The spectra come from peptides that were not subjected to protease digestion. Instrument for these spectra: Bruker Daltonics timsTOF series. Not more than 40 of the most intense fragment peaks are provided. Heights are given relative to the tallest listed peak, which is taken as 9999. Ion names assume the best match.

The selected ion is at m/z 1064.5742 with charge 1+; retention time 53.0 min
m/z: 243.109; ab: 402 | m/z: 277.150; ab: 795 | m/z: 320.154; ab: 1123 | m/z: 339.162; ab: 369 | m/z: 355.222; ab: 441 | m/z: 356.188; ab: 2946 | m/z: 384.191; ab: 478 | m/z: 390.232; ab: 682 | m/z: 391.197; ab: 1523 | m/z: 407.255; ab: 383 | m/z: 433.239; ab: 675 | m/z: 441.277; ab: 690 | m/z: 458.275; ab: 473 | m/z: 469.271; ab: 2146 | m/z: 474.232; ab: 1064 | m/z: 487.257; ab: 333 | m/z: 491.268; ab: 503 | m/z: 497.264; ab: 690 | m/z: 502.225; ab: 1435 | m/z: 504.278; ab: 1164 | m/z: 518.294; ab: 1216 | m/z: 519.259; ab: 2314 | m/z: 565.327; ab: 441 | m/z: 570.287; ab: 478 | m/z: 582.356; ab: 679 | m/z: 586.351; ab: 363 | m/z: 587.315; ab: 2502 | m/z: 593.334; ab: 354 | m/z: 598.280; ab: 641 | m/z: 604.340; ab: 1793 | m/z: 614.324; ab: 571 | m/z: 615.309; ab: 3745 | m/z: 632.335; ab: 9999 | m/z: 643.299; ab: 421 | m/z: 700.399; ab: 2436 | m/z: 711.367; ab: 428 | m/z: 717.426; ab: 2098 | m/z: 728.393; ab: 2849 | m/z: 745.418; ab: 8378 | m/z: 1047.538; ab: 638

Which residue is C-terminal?
The residue is phenylalanine (F).

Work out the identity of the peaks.
243.109: int QN
277.150: b2+
320.154: y3+
356.188: int IQN
390.232: b3+
433.239: y4+
469.271: int IIQN
518.294: b4+
604.340: a5+
614.324: b5-H2O+
615.309: b5-NH3+
632.335: b5+
717.426: a6+
728.393: b6-NH3+
745.418: b6+
1047.538: precursor-NH3+

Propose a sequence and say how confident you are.
YIIQNIPGF
Match probability: 0.99